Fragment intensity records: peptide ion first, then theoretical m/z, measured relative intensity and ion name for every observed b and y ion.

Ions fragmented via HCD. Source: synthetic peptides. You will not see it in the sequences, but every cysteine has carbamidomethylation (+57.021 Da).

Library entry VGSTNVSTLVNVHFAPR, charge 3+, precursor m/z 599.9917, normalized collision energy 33
157.097 37 b2
175.119 8 y1
244.129 14 b3
272.172 34 y2
314.172 21 y5^2
343.209 44 y3
345.177 2 b4
363.706 6 y6^2
420.727 19 y7^2
459.220 17 b5
470.262 36 y8^2
490.277 65 y4
526.804 30 y9^2
558.288 8 b6
577.327 31 y10^2
620.844 100 y11^2
627.336 98 y5
670.378 23 y12^2
726.405 30 y6
727.399 22 y13^2
746.368 1 b8
777.923 3 y14^2
812.428 1 b16^2
821.439 1 y15^2
840.448 88 y7
849.950 5 y16^2
859.452 2 b9
939.516 55 y8
1052.600 22 y9
1072.563 1 b11
1153.648 18 y10
1240.680 38 y11
1339.748 4 y12
1453.791 1 y13

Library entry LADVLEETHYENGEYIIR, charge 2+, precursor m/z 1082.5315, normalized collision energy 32
175.119 30 y1
300.155 85 b3
399.224 37 b4
564.350 22 y4
750.414 22 y6
864.457 32 y7
883.423 30 y14^2
932.957 27 y15^2
990.471 20 y16^2
993.500 59 y8
1156.563 100 y9
1171.563 15 b10
1293.622 83 y10
1300.606 21 b11
1394.670 58 y11
1523.713 35 y12
1652.755 29 y13
1765.839 22 y14

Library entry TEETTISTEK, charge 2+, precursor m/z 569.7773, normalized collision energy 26
147.113 4 y1
231.098 86 b2
276.155 2 y2
360.140 19 b3
377.203 5 y3
454.732 1 y8^2
461.188 5 b4
464.235 25 y4
519.253 5 y9^2
562.235 2 b5
577.319 14 y5
675.320 2 b6
678.367 20 y6
779.415 40 y7
908.457 100 y8
1037.500 5 y9

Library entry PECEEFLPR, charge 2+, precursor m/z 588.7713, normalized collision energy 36
175.119 10 y1
227.103 38 b2
272.172 37 y2
385.256 13 y3
387.133 15 b3
475.724 1 y7^2
516.176 4 b4
532.324 35 y4
645.218 5 b5
661.367 35 y5
790.409 34 y6
792.287 3 b6
950.440 100 y7
1079.483 66 y8

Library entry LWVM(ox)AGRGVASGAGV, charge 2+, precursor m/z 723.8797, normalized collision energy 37
118.086 18 y1
175.108 49 y2
246.145 8 y3
300.171 100 b2
303.166 4 y4
390.198 6 y5
399.239 12 b3
444.231 4 b8^2
461.235 3 y6
493.766 3 b9^2
529.284 2 b10^2
546.274 2 b4
560.304 2 y7
617.312 1 b5
617.325 1 y8
773.426 3 y9
830.434 22 b7
830.448 22 y10
887.456 4 b8
901.485 33 y11
986.524 6 b9
1048.520 21 y12
1057.561 14 b10
1144.593 2 b11
1147.589 20 y13
1201.615 4 b12
1272.652 2 b13
1329.673 2 b14

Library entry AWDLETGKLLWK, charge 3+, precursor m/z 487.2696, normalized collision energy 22
147.113 1 y1
258.124 17 b2
333.192 1 y2
372.742 1 y6^2
373.151 2 b3
423.266 1 y7^2
446.276 1 y3
486.235 1 b4
487.787 4 y8^2
507.766 1 b9^2
544.329 8 y9^2
559.360 1 y4
601.843 100 y10^2
615.277 1 b5
657.348 1 b11^2
687.455 1 y5
694.882 15 y11^2
744.477 1 y6
845.524 1 y7
901.441 1 b8
974.567 1 y8
1014.525 1 b9
1087.651 1 y9
1127.609 1 b10

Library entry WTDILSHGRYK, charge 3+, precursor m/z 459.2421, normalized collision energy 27
147.113 9 y1
288.134 5 b2
310.176 1 y2
330.682 9 y5^2
374.198 13 y6^2
430.741 22 y7^2
487.283 28 y8^2
523.299 17 y4
544.796 54 y9^2
595.320 100 y10^2
615.307 25 b10^2
660.358 13 y5
747.390 22 y6
860.474 9 y7

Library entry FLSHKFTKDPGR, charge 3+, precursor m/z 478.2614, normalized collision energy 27
165.100 1 y3^2
175.119 3 y1
222.614 1 y4^2
232.140 1 y2
261.160 12 b2
286.661 2 y5^2
329.193 59 y3
337.185 1 y6^2
348.192 2 b3
410.719 2 y7^2
431.235 2 b7^2
444.220 9 y4
474.767 7 y8^2
485.251 1 b4
495.282 6 b8^2
543.296 10 y9^2
552.795 17 b9^2
572.315 4 y5
586.812 100 y10^2
613.346 2 b5
629.833 1 b11^2
643.354 17 y11^2
673.363 4 y6
760.414 1 b6
820.431 7 y7
861.462 1 b7
948.526 4 y8
1104.584 1 b9

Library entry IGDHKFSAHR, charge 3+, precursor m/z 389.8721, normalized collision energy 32
175.119 48 y1
312.178 11 y2
373.209 4 y6^2
383.215 9 y3
441.738 67 y7^2
470.247 39 y4
499.252 3 y8^2
527.763 24 y9^2
617.315 100 y5
745.410 69 y6

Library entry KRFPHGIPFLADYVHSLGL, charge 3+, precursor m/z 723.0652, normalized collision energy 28
132.102 2 y1
189.123 5 y2
302.207 1 y3
333.695 7 b5^2
362.206 13 b6^2
389.239 2 y4
418.748 85 b7^2
467.275 6 b8^2
526.298 10 y5
540.809 17 b9^2
597.351 19 b10^2
625.367 4 y6
632.869 8 b11^2
666.353 37 y12^2
690.383 7 b12^2
722.895 7 y13^2
723.405 100 b6
771.914 5 b13^2
788.430 4 y7
821.449 8 b14^2
836.489 49 b7
889.978 6 b15^2
903.457 9 y8
933.494 4 b16^2
974.494 13 y9
990.036 1 b17^2
1087.578 9 y10
1234.647 3 y11
1331.699 8 y12

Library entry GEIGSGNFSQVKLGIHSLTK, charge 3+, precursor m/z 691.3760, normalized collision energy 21
147.113 1 y1
187.071 24 b2
248.160 1 y2
300.155 15 b3
357.177 7 b4
444.209 5 b5
448.277 1 y4
498.814 2 y9^2
501.230 1 b6
548.348 1 y10^2
585.336 1 y5
612.377 1 y11^2
655.893 3 y12^2
729.427 3 y13^2
755.441 2 y7
786.449 4 y14^2
814.960 22 y15^2
858.476 23 y16^2
868.525 1 y8
886.986 100 y17^2
943.528 24 y18^2

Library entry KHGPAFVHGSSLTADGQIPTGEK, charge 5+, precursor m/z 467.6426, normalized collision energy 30
147.113 13 y1
266.142 21 y5^2
323.183 2 b3
333.177 12 y3
369.189 2 b11^3
434.225 16 y4
464.246 2 b14^3
509.764 2 b10^2
531.277 100 y5
553.281 19 b11^2
609.823 21 b12^2
638.341 3 b6
644.361 11 y6
660.346 24 b13^2
695.865 19 b14^2
737.409 3 b7
753.378 17 b15^2
781.889 8 b16^2
845.918 2 b17^2
874.468 2 b8